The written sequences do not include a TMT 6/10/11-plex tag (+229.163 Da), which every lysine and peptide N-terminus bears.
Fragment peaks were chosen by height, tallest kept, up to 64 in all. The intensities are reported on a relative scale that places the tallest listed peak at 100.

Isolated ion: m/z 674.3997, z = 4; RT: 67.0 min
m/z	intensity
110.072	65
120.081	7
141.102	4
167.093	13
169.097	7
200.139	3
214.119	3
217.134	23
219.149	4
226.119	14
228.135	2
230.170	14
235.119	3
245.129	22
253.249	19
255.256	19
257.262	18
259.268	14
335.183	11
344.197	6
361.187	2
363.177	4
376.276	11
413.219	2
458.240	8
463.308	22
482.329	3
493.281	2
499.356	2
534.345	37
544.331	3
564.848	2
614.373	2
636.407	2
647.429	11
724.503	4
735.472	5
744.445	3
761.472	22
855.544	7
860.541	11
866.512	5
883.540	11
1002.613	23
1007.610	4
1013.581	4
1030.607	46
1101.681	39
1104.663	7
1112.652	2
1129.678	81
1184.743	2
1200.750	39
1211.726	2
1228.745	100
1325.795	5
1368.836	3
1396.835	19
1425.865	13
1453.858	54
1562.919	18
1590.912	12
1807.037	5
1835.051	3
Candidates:
#1 LRPGVMFVVPAGHPFVNIASK (99%)
Modifications: only the fixed ones
Calculated monoisotopic mass: 2693.5609 Da
Error: +3.3 ppm
Intensity explained: 87%
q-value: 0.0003
Taxon: Pisum sativum
Order taken from the database: L1-R2, P3-M6
Peak annotations:
ion	m/z
imm. H	110.072
imm. F	120.081
internal PA-28	141.102
internal PA	169.097
internal NI-28	200.139
internal VN	214.119
internal PF-28	217.134
internal PAG	226.119
internal NI	228.135
tag ion	230.170
internal HP	235.119
internal PF	245.129
internal PFV	344.197
internal FVN	361.187
internal PAGH	363.177
y1	376.276
internal PFVN	458.240
y2	463.308
b2-17	482.329
b2	499.356
y3	534.345
b4-17	636.407
y4	647.429
b5-17	735.472
y5-17	744.445
y5	761.472
a6	855.544
y6	860.541
b6-17	866.512
b6	883.540
a7	1002.613
y7	1007.610
b7-17	1013.581
b7	1030.607
a8	1101.681
y8	1104.663
b8-17	1112.652
b8	1129.678
a9	1200.750
b9-17	1211.726
b9	1228.745
b10	1325.795
a11	1368.836
b11	1396.835
a12	1425.865
b12	1453.858
a13	1562.919
b13	1590.912
a15	1807.037
b15	1835.051

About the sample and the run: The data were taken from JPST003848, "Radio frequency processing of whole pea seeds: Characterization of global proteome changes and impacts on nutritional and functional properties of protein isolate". The specimen is from Lathyrus oleraceus subsp. oleraceus. Sample details: material: seed protein isolate. Digestion enzyme: trypsin. Data were collected on Q Exactive.